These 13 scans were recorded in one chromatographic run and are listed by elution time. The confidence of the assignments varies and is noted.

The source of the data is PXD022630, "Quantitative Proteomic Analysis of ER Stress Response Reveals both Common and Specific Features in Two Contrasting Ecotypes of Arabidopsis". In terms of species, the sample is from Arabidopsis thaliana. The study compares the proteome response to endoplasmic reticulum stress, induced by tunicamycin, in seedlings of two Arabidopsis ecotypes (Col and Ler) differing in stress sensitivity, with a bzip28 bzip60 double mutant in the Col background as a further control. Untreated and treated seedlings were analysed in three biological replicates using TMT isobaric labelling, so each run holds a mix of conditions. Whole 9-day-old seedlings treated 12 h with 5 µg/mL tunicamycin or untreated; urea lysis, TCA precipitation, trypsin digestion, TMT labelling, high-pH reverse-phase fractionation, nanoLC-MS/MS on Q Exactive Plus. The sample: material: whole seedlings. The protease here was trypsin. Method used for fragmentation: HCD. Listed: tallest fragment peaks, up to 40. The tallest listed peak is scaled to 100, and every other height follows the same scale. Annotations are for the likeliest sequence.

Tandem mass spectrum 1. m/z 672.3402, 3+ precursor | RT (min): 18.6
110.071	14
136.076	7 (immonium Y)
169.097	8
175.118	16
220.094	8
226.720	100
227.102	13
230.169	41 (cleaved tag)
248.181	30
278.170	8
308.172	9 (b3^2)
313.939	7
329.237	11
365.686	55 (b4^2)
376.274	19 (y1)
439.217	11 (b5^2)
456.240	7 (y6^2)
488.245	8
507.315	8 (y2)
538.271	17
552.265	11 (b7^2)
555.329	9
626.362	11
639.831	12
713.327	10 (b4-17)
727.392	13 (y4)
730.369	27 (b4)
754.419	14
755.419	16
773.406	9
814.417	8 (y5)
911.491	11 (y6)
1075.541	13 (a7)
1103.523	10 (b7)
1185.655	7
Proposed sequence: (tmt)-RNDDFPEPSGYMK(tmt) at M+1
How sure: 99%
Other possibilities: none in contention
PTMs: a TMT 6/10/11-plex tag on the N-terminus and a TMT 6/10/11-plex tag on K13 | Backbone bonds with an ion: 8 of 12 | Neutral mass: 2013.999 Da (M+1 peak)

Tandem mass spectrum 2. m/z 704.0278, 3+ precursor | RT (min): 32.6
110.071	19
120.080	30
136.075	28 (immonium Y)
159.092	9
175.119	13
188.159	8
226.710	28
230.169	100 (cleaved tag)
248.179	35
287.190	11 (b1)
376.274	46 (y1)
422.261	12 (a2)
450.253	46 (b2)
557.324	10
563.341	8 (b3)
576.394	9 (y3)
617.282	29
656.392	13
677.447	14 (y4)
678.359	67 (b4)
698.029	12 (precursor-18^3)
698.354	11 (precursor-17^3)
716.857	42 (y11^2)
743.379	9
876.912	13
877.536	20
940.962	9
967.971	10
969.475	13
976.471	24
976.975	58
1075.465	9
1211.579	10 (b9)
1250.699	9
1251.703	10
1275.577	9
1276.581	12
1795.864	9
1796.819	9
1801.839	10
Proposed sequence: (tmt)-GYIDMSTVDAETSLK(tmt), carrying a sodium ion in place of a proton (+21.982 Da) at an undetermined site
How sure: 90%
Other possibilities: none in contention
Neutral mass: 2109.062 Da

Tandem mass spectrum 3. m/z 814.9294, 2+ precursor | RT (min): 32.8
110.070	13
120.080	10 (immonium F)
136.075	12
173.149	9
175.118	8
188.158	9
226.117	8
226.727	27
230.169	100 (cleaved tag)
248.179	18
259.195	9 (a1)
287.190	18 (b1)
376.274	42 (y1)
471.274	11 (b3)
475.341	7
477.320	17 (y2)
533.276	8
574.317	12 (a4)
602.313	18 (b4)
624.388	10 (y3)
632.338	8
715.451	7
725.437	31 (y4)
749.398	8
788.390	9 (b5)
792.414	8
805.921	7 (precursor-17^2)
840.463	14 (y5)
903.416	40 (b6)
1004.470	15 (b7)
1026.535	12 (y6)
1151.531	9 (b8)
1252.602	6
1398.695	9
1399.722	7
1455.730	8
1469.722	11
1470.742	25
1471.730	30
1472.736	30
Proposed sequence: (tmt)-GPSMWDTFTK(tmt) at M+1
How sure: 99%
Other possibilities: none in contention
PTMs: a TMT 6/10/11-plex tag on the N-terminus and a TMT 6/10/11-plex tag on K10 | Backbone bonds with an ion: 8 of 9 | Neutral mass: 1627.844 Da (M+1 peak)

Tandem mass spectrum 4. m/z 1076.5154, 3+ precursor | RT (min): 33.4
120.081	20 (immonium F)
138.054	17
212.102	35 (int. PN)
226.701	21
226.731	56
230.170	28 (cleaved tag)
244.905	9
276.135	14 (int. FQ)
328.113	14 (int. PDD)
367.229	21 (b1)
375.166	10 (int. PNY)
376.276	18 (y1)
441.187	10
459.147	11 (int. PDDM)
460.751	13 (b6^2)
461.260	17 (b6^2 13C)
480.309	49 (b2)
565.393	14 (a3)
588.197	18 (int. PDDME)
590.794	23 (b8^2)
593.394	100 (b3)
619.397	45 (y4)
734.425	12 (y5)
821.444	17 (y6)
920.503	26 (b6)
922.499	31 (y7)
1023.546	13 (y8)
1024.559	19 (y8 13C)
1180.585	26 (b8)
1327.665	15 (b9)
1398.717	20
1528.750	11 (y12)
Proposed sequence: (tmt)-HLIPDDMEFQAGDMPNYTTSDGSVK(tmt) at M+1
How sure: 95%
Other possibilities: none in contention
PTMs: a TMT 6/10/11-plex tag on the N-terminus and a TMT 6/10/11-plex tag on K25 | Backbone bonds with an ion: 13 of 24 | Neutral mass: 3226.524 Da (M+1 peak)

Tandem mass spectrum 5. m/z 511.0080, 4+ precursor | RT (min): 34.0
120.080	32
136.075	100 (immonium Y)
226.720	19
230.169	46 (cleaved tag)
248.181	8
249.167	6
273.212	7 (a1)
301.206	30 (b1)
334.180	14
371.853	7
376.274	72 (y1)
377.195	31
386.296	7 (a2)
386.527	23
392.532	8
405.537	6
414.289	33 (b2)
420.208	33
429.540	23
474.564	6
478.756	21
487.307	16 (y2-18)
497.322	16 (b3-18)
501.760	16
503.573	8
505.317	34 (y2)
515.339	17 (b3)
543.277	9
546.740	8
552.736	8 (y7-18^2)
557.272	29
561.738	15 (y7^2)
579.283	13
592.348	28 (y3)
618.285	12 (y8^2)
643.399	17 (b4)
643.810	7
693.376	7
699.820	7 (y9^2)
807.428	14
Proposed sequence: (tmt)-AITQYLAEEYSEK(tmt) + a calcium ion in place of two protons (+37.947 Da) (site open)
How sure: 90%
Other possibilities: none in contention
Neutral mass: 2040.003 Da

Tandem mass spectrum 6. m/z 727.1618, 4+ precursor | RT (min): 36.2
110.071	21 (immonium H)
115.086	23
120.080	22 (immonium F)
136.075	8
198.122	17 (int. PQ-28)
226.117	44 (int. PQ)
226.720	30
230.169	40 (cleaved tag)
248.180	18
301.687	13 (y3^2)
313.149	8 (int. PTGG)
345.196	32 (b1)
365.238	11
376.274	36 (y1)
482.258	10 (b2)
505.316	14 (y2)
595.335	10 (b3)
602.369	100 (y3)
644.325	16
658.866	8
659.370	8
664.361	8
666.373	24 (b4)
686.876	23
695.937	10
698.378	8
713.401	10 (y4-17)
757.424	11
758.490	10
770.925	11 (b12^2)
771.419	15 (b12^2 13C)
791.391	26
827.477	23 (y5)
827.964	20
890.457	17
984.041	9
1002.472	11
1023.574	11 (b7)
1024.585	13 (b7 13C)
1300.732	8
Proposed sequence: (tmt)-N(deam)HLAPFLPSHPVIPTGGIPQPEK(tmt)
How sure: 90%
Other possibilities: none in contention
PTMs: a TMT 6/10/11-plex tag on the N-terminus, deamidation on N1 and a TMT 6/10/11-plex tag on K23 | Precursor mass error: -3.0 ppm | Backbone bonds with an ion: 10 of 22 | Neutral mass: 2904.618 Da

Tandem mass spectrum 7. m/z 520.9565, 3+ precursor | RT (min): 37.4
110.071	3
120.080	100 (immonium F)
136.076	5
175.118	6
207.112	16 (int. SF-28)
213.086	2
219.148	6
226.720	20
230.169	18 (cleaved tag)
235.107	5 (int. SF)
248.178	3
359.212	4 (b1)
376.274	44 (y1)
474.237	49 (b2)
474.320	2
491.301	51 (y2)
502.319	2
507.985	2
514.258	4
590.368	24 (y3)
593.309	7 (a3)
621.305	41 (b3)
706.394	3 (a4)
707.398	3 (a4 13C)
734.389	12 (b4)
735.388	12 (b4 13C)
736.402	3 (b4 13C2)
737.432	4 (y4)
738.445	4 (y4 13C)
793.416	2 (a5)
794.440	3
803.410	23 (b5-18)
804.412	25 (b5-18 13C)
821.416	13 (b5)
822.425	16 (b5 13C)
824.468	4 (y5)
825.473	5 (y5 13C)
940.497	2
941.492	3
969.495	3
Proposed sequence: (tmt)-EDFISFVDK(tmt) at M+3
How sure: 99%
Other possibilities: none in contention
PTMs: a TMT 6/10/11-plex tag on the N-terminus and a TMT 6/10/11-plex tag on K9 | Backbone bonds with an ion: 8 of 8 | Neutral mass: 1559.848 Da (M+3 peak)

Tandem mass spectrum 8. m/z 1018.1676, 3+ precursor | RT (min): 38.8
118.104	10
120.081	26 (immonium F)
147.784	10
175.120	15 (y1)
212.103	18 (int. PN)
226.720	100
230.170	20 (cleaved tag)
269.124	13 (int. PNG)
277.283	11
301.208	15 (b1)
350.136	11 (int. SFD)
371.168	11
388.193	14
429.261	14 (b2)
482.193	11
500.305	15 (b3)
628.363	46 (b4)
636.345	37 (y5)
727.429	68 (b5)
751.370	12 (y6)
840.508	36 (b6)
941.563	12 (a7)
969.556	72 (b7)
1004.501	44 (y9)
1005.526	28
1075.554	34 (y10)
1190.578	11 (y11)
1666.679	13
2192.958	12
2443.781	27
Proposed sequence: (tmt)-AQAQVLEPNGFSFDGADAPGVDYALNR at M+1
How sure: 90%
Other possibilities: (tmt)-AQAQVLEPN(deam)GFSFDGADAPGVDYALNR (prob. 10%)
A deamidated peptide is hard to tell from a heavier isotope of the unmodified one.
PTMs: a TMT 6/10/11-plex tag on the N-terminus | Backbone bonds with an ion: 13 of 26 | Neutral mass: 3051.481 Da (M+1 peak)

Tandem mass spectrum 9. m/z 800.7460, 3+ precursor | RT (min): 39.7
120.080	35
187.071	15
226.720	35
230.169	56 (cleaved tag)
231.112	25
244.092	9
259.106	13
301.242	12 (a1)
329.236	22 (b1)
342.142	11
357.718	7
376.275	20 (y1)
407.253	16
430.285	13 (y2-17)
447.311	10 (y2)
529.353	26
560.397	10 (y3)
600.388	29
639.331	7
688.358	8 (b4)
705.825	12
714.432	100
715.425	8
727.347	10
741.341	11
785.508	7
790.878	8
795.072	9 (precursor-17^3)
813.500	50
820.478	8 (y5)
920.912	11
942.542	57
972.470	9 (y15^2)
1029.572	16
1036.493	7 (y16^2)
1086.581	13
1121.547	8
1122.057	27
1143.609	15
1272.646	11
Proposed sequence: (tmt)-VQAC(cam)TQEEVNAVMELAK(tmt) and a sodium ion in place of a proton (+21.982 Da), position not fixed by the fragments
How sure: 40%
Other possibilities: none in contention
Neutral mass: 2399.216 Da

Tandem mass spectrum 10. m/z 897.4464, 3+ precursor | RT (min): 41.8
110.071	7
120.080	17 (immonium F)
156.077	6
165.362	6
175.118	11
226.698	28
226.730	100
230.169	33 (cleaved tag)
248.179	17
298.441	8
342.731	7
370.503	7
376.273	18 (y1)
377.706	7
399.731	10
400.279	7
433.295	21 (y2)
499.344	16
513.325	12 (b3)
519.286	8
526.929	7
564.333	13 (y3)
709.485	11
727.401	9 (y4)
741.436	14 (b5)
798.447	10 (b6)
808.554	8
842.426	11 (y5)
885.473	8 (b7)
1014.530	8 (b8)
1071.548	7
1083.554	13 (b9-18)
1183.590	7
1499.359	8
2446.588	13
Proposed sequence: (tmt)-SPVLDGSESVVGSFEQDYMGK(tmt) at M+1
How sure: 90%
Other possibilities: (tmt)-SPVLDGSESVVGSFEQ(deam)DYMGK(tmt) (prob. 10%)
A deamidated peptide is hard to tell from a heavier isotope of the unmodified one.
PTMs: a TMT 6/10/11-plex tag on the N-terminus and a TMT 6/10/11-plex tag on K21 | Backbone bonds with an ion: 10 of 20 | Neutral mass: 2689.317 Da (M+1 peak)

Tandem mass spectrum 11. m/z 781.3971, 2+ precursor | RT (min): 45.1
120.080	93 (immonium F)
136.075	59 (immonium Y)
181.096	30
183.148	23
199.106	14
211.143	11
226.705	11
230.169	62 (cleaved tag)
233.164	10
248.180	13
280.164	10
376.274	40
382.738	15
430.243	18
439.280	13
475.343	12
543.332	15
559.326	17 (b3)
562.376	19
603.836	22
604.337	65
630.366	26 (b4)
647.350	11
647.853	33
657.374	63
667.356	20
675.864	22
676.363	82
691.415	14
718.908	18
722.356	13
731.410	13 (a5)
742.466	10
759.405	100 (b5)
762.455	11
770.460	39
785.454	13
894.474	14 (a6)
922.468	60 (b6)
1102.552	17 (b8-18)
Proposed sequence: (tmt)-SLEAEYPTFLY
How sure: 75%
Other possibilities: none in contention
Neutral mass: 1560.780 Da

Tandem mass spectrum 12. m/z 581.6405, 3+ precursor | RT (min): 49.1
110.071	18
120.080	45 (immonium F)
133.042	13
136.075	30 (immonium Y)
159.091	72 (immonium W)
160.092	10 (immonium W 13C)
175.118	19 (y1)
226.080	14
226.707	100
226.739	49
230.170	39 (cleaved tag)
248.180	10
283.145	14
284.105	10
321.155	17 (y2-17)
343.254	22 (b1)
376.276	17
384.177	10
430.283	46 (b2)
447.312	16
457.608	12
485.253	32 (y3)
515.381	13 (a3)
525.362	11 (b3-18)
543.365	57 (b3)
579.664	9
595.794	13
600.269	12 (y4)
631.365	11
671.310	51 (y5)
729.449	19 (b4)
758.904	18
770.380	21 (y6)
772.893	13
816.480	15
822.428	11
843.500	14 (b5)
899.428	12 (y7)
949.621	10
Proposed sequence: (tmt)-LSIWNEVADFYR at M+1
How sure: 99%
Other possibilities: none in contention
PTMs: a TMT 6/10/11-plex tag on the N-terminus | Backbone bonds with an ion: 10 of 11 | Neutral mass: 1741.900 Da (M+1 peak)

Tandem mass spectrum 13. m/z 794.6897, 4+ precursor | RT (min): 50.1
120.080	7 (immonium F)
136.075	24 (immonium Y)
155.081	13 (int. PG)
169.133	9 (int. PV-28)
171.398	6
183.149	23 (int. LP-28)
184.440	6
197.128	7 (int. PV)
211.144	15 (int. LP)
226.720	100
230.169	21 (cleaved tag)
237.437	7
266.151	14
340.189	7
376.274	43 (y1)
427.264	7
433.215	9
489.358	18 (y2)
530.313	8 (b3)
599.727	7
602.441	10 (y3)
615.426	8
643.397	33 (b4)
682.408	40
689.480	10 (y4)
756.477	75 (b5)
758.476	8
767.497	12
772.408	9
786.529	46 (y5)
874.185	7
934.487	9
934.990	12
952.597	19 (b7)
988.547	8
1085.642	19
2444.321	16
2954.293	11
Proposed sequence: (tmt)-NVSLLPVSEGGYLADTPGFNQPSLLK(tmt) at M+1
How sure: 90%
Other possibilities: none in contention
PTMs: a TMT 6/10/11-plex tag on the N-terminus and a TMT 6/10/11-plex tag on K26 | Backbone bonds with an ion: 9 of 25 | Neutral mass: 3174.730 Da (M+1 peak)